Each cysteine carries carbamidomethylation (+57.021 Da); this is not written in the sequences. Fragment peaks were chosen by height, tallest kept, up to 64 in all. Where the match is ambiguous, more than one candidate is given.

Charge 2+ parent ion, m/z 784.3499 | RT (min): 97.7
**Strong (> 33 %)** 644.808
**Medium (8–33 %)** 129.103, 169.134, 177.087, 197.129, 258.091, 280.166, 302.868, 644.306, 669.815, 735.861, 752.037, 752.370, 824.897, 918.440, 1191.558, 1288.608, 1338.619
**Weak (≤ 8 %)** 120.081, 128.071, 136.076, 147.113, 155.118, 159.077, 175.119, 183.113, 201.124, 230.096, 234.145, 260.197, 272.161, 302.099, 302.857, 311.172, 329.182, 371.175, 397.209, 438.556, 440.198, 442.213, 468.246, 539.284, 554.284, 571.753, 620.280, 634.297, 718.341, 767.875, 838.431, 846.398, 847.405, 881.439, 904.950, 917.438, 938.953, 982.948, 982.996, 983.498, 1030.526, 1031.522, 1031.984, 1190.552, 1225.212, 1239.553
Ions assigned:
y1 147.113
y2 234.145
y3 397.209
y4 468.246
y6 718.341
y7 846.398
y8 917.438
y9 1030.526
y10 1190.552
y11²⁺ 644.306
y1-H2O 129.103
b2-H3PO4 183.113
b3-H3PO4 280.166
b4-H3PO4 440.198
b7-H3PO4 752.370
int. LPC 371.175
int. PCLA 442.213
imm. Y 136.076
y7 M+1 847.405
Candidate: S[+79.9663]LPCLAQSYAYSK
Posterior probability: 0.99
PTMs: phosphorylation on S1 | Theoretical neutral mass: 1566.6789 Da | Explained intensity: 24% | Source protein: Anoctamin-3 (ANO3, Q9BYT9) | Protein positions: 36-48 | Protein's organism: Homo sapiens

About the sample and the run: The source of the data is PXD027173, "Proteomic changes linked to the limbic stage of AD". The origin of the sample is Homo sapiens. Sample details: material: brain tissue, entorhinal cortex; clinical group: Alzheimer's disease (Braak stage III-IV); extract: Fe(III)-IMAC phosphopeptide enrichment. Proteins were digested with trypsin. Fragmentation by HCD; spectra measured on Q Exactive HF.